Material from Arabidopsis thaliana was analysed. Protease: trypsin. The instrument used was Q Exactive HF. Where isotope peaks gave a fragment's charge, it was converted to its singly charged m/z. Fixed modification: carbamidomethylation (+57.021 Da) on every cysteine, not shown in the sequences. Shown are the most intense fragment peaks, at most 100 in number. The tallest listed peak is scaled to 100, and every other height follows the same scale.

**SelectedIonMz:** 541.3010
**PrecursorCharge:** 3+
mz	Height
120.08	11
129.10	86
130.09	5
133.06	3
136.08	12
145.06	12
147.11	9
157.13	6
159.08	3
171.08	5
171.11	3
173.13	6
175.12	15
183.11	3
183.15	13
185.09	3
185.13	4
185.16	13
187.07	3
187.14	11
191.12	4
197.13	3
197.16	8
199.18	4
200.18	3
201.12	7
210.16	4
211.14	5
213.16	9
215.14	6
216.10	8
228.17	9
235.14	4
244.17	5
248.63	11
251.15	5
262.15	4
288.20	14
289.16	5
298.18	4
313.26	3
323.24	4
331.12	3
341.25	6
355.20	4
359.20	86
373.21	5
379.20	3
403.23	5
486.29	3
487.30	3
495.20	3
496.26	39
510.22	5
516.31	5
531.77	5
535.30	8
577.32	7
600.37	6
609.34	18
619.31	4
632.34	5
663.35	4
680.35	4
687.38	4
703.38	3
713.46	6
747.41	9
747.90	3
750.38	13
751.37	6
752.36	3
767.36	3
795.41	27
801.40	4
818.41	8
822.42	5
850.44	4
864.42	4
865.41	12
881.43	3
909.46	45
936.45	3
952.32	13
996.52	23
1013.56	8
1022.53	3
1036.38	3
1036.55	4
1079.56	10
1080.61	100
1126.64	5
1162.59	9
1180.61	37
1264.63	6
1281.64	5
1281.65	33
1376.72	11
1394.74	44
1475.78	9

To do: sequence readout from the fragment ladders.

The uncharged mass of the precursor at m/z 541.3010 (3+) is 1620.881 Da.

y ions in order from the C-terminus, measured from water plus a proton (19.018):
y1 175.12: +156.10 = R
y2 262.15: +87.03 = S
y3 359.20: +97.05 = P
y4 496.26: +137.06 = H
y5 609.34: +113.08 = L/I
y ion 795.41: +186.07 = possibly W, or A + D, or E + G
y ion 909.46: +114.05 = N
y ion 1022.53: +113.07 = L/I
y ion 1079.56: +57.03 = G
y ion 1180.61: +101.05 = T
y ion 1281.65: +101.04 = T
y ion 1394.74: +113.09 = L/I
From the last y ion up to MH+: 227.15 = possibly A + R, or K + V

b series, reading in from the N-terminus, initial value a proton (1.007):
b2 228.17: +227.16 = possibly K + V
b3 341.25: +113.08 = L/I
b ion 600.37: +259.12 = possibly K + M
b ion 713.46: +113.09 = L/I
b ion 1013.56: +300.10 = a gap (residues unknown)
b ion 1126.64: +113.08 = L/I

These steps get as far as <gap 227.16>LTTGLN<gap 186.07>LHPSR, leaving the gaps open. I and L are not distinguished.

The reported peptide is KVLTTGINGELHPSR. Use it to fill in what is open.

227.16 = KV (calculated 227.163)
186.07 = GE (calculated 186.064)
Total: 1620.895 Da calculated, 1620.881 Da from the precursor.

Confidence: near certain
Assignments: {"159.08": "TG internal", "171.11": "GI internal", "175.12": "y1", "185.09": "PS internal", "185.16": "VL-CO internal", "187.07": "GE internal", "187.14": "LT-CO internal", "197.13": "LT-H2O internal", "200.18": "a2", "210.16": "b2-H2O", "211.14": "b2-NH3", "213.16": "VL internal", "215.14": "LT internal", "228.17": "b2", "248.63": "y4(2+)", "251.15": "LH internal", "262.15": "y2", "313.26": "a3", "323.24": "b3-H2O", "341.25": "b3", "359.20": "y3", "373.21": "LTTG internal", "496.26": "y4", "531.77": "y10-NH3(2+)", "535.30": "prec-H2O(3+)", "600.37": "b6", "609.34": "y5", "713.46": "b7", "747.41": "y14(2+)", "795.41": "y7", "909.46": "y8", "996.52": "b10-NH3", "1013.56": "b10", "1022.53": "y9", "1079.56": "y10", "1126.64": "b11", "1162.59": "y11-H2O", "1180.61": "y11", "1264.63": "y12-NH3", "1281.65": "y12", "1376.72": "y13-H2O", "1394.74": "y13", "1475.78": "y14-H2O"}